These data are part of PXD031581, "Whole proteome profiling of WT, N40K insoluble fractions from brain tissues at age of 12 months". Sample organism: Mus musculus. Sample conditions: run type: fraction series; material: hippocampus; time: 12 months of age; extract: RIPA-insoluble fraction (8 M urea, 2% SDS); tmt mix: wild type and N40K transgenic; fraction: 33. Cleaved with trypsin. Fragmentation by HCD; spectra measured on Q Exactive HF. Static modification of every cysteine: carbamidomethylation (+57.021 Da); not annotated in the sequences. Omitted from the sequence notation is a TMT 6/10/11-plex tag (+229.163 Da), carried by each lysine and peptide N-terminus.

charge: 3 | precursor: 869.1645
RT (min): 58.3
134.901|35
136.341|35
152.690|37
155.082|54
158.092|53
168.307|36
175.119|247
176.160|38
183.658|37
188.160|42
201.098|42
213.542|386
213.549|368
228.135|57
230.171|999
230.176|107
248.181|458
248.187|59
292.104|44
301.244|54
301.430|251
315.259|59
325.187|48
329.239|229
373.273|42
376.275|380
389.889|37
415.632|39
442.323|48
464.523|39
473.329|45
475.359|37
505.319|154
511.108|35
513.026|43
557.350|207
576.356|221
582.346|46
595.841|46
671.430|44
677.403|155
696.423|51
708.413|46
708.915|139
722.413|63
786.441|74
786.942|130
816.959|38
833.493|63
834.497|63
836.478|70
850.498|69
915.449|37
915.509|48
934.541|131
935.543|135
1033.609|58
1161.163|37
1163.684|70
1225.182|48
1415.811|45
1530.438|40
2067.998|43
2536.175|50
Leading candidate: VLDRPGPPEGPVQVTGVTAEK with an M+1 precursor
Probability correct: 0.45
Other candidates: VLDRPGPPEGPVQ[Deamidated]VTGVTAEK 0.45
Protein's organism: Mus musculus; Measured neutral mass: 2604.472 Da (M+1 peak)
Marked peaks for the first candidate:
134.901|35 [?]
136.341|35 [?]
152.690|37 [?]
155.082|54 [?]
158.092|53 [?]
168.307|36 [?]
175.119|247 [?]
176.160|38 [?]
183.658|37 [?]
188.160|42 [?]
201.098|42 [?]
213.542|386 [?]
213.549|368 [?]
228.135|57 [?]
230.171|999 [intact tag]
230.176|107 [?]
248.181|458 [?]
248.187|59 [?]
292.104|44 [?]
301.244|54 [a(1)]
301.430|251 [?]
315.259|59 [?]
325.187|48 [int PVQ]
329.239|229 [b(1)]
373.273|42 [?]
376.275|380 [y(1)]
389.889|37 [?]
415.632|39 [?]
442.323|48 [b(2)]
464.523|39 [?]
473.329|45 [?]
475.359|37 [?]
505.319|154 [y(2)]
511.108|35 [?]
513.026|43 [?]
557.350|207 [b(3)]
576.356|221 [y(3)]
582.346|46 [?]
595.841|46 [b(9) 2+]
671.430|44 [?]
677.403|155 [y(4)]
696.423|51 [b(4)-NH3]
708.413|46 [?]
708.915|139 [?]
722.413|63 [b(12) 2+]
786.441|74 [b(13) 2+]
786.942|130 [b(13) 2+ M+1]
816.959|38 [?]
833.493|63 [y(6)]
834.497|63 [y(6) M+1]
836.478|70 [?]
850.498|69 [b(6)-NH3]
915.449|37 [?]
915.509|48 [?]
934.541|131 [y(7)]
935.543|135 [y(7) M+1]
1033.609|58 [y(8)]
1161.163|37 [?]
1163.684|70 [?]
1225.182|48 [?]
1415.811|45 [?]
1530.438|40 [?]
2067.998|43 [?]
2536.175|50 [?]